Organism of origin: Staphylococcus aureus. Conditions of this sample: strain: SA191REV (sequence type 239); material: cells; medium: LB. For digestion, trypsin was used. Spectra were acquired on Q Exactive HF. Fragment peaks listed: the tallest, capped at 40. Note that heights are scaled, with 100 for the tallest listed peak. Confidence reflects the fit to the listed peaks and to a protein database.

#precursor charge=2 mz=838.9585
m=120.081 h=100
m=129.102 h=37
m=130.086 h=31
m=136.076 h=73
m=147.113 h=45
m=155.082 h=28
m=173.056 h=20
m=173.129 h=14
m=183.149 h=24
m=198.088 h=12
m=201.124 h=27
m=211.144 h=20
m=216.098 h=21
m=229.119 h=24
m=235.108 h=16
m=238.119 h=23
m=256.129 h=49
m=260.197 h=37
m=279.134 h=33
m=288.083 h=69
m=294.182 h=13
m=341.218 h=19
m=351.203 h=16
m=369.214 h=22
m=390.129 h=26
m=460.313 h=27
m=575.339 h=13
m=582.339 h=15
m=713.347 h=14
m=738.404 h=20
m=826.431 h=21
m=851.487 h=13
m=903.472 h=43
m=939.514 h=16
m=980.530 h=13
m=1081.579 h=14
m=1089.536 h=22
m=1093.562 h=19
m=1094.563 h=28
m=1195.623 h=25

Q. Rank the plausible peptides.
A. IPGTLNTEIYDSIIK
Confidence in the match: 99%
Other candidates: none

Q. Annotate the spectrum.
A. 147.113 [y1]; 260.197 [y2]; 460.313 [y4]; 575.339 [y5]; 738.404 [y6]; 851.487 [y7]; 980.530 [y8]; 1081.579 [y9]; 1195.623 [y10]; 211.144 [b2]; 369.214 [b4]; 826.431 [b8]; 939.514 [b9]; 129.102 [y1-H2O]; 130.086 [y1-NH3]; 351.203 [b4-H2O]; 183.149 [a2]; 341.218 [a4]; 238.119 [internal PGT-H2O]; 256.129 [internal PGT]; 136.076 [imm. Y]

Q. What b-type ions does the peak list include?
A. b2, b4, b8 and b9.